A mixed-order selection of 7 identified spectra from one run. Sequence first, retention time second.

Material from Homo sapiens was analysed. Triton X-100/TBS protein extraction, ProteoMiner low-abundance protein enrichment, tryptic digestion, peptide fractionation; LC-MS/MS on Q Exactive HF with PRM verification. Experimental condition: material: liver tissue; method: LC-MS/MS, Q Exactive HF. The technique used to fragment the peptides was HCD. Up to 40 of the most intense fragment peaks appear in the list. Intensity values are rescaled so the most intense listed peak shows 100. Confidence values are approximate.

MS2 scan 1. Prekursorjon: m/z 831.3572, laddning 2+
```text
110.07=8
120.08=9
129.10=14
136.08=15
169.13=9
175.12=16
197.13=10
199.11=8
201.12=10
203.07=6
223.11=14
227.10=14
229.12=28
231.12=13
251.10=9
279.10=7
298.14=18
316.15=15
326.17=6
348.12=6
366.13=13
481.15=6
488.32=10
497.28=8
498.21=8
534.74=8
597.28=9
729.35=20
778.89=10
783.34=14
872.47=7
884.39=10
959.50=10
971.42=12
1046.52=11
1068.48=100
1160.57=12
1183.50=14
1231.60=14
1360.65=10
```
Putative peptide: IDSYDPSTGEVYC[Carbamidomethyl]R (very high)
Matched peaks:
imm. Y	136.08
y1	175.12
a2	201.12
int(DS)	203.07
int(SY-CO)	223.11
b2	229.12
int(SY)	251.10
int(YD)	279.10
b3-H2O	298.14
b3	316.15
int(DSY-H2O)	348.12
int(DSY)	366.13
y3	498.21
y9^2	534.74
y4	597.28
y6	783.34
y7	884.39
y8	971.42
y9	1068.48
y10	1183.50
Retention time: 39.0 min

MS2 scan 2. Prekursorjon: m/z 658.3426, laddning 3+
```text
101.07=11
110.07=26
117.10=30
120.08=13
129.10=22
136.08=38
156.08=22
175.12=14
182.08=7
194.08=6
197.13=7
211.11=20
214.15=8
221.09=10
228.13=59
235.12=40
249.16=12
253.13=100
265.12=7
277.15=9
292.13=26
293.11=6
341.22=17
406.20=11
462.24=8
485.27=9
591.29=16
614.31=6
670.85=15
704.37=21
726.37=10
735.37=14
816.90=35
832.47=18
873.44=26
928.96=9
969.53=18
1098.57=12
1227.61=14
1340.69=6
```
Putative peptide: VQIYEIEQ[Deamidated]HKIETWR (very high)
Matched peaks:
imm. Q	101.07
imm. H	110.07
imm. Y	136.08
y1	175.12
b2-NH3	211.11
b2	228.13
int(IY-CO)	249.16
int(IY)	277.15
b3	341.22
int(IYE)	406.20
y3	462.24
y7^2	485.27
y4	591.29
y9^2	614.31
y10^2	670.85
y5	704.37
y11-H2O^2	726.37
y11^2	735.37
y12^2	816.90
y6	832.47
y13^2	873.44
y14-NH3^2	928.96
y7	969.53
y8	1098.57
y9	1227.61
y10	1340.69
Retention time: 59.6 min

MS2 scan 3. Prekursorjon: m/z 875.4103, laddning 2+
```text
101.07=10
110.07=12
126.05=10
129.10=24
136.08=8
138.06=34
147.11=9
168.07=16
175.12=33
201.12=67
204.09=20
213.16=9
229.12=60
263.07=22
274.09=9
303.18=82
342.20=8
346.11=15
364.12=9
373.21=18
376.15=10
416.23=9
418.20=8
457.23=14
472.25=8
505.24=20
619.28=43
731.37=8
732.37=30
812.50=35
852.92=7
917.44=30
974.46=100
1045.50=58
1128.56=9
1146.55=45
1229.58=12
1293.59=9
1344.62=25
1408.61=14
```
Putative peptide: DIIDM[Oxidation]TAGGQINSDQR (very high)
Matched peaks:
imm. Q	101.07
y1	175.12
a2	201.12
b2	229.12
int(DM[Oxidation])	263.07
y2	303.18
b3	342.20
int(DM[Oxidation]T-H2O)	346.11
int(DM[Oxidation]T)	364.12
int(IDM[Oxidation])	376.15
y3	418.20
b4	457.23
y4	505.24
y5	619.28
y6	732.37
y8	917.44
y9	974.46
y10	1045.50
y11	1146.55
y12	1293.59
y13-CH4SO	1344.62
y13	1408.61
Retention time: 40.3 min

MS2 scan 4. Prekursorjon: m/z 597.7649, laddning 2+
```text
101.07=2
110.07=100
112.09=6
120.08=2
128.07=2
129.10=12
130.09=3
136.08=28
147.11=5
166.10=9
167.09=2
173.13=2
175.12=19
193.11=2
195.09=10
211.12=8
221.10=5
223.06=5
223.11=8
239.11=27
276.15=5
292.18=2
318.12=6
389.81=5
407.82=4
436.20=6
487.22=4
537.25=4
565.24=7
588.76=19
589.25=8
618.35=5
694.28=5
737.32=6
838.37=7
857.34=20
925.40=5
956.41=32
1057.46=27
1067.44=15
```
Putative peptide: HTVYEETC[Carbamidomethyl]R (very high)
Matched peaks:
imm. H	110.07
imm. R-NH3	112.09
imm. Y	136.08
y1	175.12
a2	211.12
b2-H2O	221.10
b2	239.11
y2-NH3	318.12
y3	436.20
y4	565.24
precursor-H2O^2	588.76
precursor-NH3^2	589.25
y5	694.28
y6	857.34
y7	956.41
y8	1057.46
Retention time: 18.3 min

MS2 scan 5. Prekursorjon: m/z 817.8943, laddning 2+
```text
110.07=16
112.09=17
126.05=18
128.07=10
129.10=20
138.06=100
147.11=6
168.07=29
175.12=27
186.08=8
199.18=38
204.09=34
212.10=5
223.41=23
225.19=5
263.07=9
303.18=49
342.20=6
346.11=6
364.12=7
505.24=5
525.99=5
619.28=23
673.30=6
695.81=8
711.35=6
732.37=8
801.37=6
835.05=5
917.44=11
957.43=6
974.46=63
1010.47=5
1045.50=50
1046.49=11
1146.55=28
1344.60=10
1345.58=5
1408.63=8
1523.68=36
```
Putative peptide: IIDM[Oxidation]TAGGQINSDQR (very high)
Matched peaks:
imm. R-NH3	112.09
y1	175.12
a2	199.18
int(DM[Oxidation])	263.07
y2	303.18
b3	342.20
int(DM[Oxidation]T-H2O)	346.11
int(DM[Oxidation]T)	364.12
y4	505.24
y5	619.28
y13-H2O^2	695.81
y6	732.37
y8	917.44
y9-NH3	957.43
y9	974.46
y10	1045.50
y11	1146.55
y13	1408.63
Retention time: 28.5 min

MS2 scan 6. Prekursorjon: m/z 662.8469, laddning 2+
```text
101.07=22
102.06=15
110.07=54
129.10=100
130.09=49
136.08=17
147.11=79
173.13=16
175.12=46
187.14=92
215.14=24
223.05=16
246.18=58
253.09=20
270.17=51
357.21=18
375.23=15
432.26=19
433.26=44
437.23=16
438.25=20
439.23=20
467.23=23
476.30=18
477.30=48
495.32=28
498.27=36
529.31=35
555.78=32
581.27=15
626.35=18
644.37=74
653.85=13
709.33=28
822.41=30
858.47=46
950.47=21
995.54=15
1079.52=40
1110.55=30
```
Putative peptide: TLDHNQLQEVK (very high)
Matched peaks:
imm. Q	101.07
imm. E	102.06
imm. H	110.07
y1-H2O	129.10
y1-NH3	130.09
y1	147.11
a2	187.14
b2	215.14
y2	246.18
int(DH)	253.09
y3-H2O	357.21
y3	375.23
a4	439.23
b4	467.23
y8^2	498.27
y9^2	555.78
b5	581.27
precursor-H2O^2	653.85
b6	709.33
b7	822.41
y7	858.47
b8	950.47
y8	995.54
b9	1079.52
y9	1110.55
Retention time: 26.8 min

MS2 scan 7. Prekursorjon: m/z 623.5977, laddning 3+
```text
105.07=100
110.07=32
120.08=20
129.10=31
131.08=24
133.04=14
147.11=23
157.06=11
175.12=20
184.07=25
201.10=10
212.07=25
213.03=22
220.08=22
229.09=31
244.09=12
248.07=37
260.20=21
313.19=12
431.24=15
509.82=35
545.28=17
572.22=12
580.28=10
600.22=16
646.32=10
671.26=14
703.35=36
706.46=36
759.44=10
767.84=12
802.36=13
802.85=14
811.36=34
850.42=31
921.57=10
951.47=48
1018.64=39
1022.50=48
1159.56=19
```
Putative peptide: SC[Carbamidomethyl]SSC[Carbamidomethyl]QHATFGTNGAQR (very high)
Matched peaks:
imm. H	110.07
imm. F	120.08
imm. C(cam)	133.04
y1	175.12
a2	220.08
b2	248.07
y4	431.24
y5	545.28
y11^2	580.28
y6	646.32
y7	703.35
y14^2	767.84
y15-H2O^2	802.36
y15-NH3^2	802.85
y15^2	811.36
y8	850.42
y9	951.47
y10	1022.50
y11	1159.56
Retention time: 20.1 min